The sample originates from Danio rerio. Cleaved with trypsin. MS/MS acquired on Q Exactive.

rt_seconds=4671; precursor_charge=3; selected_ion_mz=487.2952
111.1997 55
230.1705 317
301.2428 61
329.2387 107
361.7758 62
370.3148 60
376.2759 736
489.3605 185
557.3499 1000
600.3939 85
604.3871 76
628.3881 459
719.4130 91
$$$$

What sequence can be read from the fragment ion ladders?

Given a precursor m/z of 487.2952 and a charge of 3+, the neutral mass equals 1458.864 Da.

y series from the C-terminal end, starting value H2O + H+ (19.018):
y1 376.2759: +357.2581 = K(+229.16)
y2 489.3605: +113.0846 = L/I
y3 604.3871: +115.0266 = D
y4 719.4130: +115.0259 = D
MH+ minus the last y ion: 740.46 = a gap of unknown composition

From a start of one proton (1.007), the b ions read from the N-terminal end:
b1 329.2387: +328.2314 = V with the terminal +229.16
b3 557.3499: +228.1112 = maybe D + L/I, or E + V, or M + P; order not shown
b4 628.3881: +71.0382 = A

b 628.3881 plus y 719.4130 differs from the neutral mass plus two protons by 113.08 = L/I

From these steps alone: [+229.1629]-V<gap 228.1112>ALDDLK[+229.1629]. L is written for L/I.

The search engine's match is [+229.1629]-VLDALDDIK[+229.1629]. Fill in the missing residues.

228.1112: LD, 228.111 by calculation
Total: 1458.870 Da calculated, 1458.864 Da from the precursor.

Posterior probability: 0.99
Assigned peaks:
| m/z | ion |
|---|---|
| 230.17 | whole tag |
| 301.24 | a1 |
| 329.24 | b1 |
| 376.28 | y1 |
| 489.36 | y2 |
| 557.35 | b3 |
| 600.39 | a4 |
| 604.39 | y3 |
| 628.39 | b4 |
| 719.41 | y4 |